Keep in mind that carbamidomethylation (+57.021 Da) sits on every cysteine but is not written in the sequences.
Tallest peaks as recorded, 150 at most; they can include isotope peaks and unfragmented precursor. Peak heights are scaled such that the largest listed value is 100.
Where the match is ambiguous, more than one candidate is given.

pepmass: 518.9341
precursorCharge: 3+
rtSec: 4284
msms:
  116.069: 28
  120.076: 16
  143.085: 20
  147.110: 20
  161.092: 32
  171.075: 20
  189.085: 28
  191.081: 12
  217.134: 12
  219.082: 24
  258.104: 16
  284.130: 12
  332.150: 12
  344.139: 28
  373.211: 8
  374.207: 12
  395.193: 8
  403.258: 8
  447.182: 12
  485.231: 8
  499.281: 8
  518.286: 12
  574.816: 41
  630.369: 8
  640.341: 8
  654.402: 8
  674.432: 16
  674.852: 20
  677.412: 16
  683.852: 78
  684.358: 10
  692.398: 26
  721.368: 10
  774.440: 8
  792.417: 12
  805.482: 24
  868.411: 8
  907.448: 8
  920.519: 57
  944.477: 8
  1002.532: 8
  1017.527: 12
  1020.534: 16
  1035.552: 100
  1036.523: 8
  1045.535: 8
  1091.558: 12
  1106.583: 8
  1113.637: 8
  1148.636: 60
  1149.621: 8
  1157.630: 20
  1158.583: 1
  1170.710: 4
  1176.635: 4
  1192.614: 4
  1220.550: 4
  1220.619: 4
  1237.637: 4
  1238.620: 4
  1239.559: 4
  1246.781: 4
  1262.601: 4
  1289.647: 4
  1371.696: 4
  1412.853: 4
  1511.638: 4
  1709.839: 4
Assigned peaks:
y1: 147.110
a2: 161.092
b2-H2O: 171.075
b2: 189.085
b3-H2O: 258.104
y6++: 403.258
y9++: 574.816
y10++: 640.341
y11-H2O++: 674.852
y11++: 683.852
y11++ isotope: 684.358
y5: 692.398
y6: 805.482
y7: 920.519
y8-H2O: 1017.527
y8: 1035.552
y9: 1148.636
b11-NH3: 1262.601
Potential peptides:
* STSMLDDILRFEK (99%)
Intensity explained: 54%; Backbone bonds with an ion: 8 of 12; Order taken from the database: S1-T2, L9-E12

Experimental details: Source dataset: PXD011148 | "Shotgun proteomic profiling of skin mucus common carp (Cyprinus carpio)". organism=Cyprinus carpio. The sample: material: skin mucus; treatment: non-exposed control; group: non-exposed control. The enzyme used for digestion was trypsin. Acquisition was done on TripleTOF 5600.